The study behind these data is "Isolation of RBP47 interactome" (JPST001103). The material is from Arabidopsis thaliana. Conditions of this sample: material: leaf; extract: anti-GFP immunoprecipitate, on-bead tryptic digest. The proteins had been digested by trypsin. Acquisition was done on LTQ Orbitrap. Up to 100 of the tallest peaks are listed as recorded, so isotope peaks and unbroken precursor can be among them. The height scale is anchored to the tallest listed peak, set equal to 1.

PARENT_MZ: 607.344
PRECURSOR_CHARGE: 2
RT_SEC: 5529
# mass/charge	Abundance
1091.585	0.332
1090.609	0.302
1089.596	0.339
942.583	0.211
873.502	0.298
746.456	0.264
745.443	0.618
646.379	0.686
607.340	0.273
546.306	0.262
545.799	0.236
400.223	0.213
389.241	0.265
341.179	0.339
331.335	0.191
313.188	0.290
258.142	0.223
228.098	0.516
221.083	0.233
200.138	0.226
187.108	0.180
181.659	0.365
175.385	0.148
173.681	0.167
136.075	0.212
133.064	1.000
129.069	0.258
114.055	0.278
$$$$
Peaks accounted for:
- b1, 114.055
- VS internal, 187.108
- b2, 228.098
- y2-H2O, 258.142
- a3, 313.188
- b3, 341.179
- y3, 389.241
- prec++, 607.340
- y6, 646.379
- y7, 745.443
- y8, 873.502
Best match: (ac)-ANLQVSGILEK (99%)
Modified residues: acetylation on the N-terminus
Intensity explained: 44%
Bond coverage: 6 of 10
Precursor neutral mass: 1212.673 Da
Residues the ladder does not order: S6-I8, L9-K11